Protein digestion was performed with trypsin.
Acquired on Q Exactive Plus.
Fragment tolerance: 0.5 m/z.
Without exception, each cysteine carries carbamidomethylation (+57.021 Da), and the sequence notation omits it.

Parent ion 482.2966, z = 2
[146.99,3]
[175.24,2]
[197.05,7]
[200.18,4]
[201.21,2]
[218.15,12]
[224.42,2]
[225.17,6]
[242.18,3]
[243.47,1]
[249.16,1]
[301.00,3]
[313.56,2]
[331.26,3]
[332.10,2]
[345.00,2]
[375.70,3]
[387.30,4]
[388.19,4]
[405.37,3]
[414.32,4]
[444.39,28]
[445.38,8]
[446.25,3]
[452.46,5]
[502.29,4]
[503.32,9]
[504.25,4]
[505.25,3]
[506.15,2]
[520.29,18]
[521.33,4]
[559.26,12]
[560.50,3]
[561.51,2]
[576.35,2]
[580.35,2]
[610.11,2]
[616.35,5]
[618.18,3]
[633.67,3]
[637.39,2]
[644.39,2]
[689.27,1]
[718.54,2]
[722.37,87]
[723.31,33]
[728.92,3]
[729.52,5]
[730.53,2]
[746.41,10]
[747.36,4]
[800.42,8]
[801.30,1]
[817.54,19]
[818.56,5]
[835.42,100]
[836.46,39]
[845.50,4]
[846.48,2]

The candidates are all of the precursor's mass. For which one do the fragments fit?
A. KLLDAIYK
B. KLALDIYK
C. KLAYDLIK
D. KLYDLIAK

KLYDLIAK, choice D.

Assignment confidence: 0.99
Peak labels: 146.99 -> y1, 200.18 -> y2-H2O, 218.15 -> y2, 225.17 -> b2-NH3, 242.18 -> b2, 331.26 -> y3, 387.30 -> b3-H2O, 405.37 -> b3, 444.39 -> y4, 445.38 -> y4 isotope, 502.29 -> b4-H2O, 503.32 -> b4-NH3, 504.25 -> b4-NH3 isotope, 520.29 -> b4, 521.33 -> b4 isotope, 559.26 -> y5, 616.35 -> b5-NH3, 722.37 -> y6, 723.31 -> y6 isotope, 746.41 -> b6, 747.36 -> b6 isotope, 800.42 -> b7-NH3, 801.30 -> b7-NH3 isotope, 817.54 -> b7, 818.56 -> b7 isotope, 835.42 -> y7, 836.46 -> y7 isotope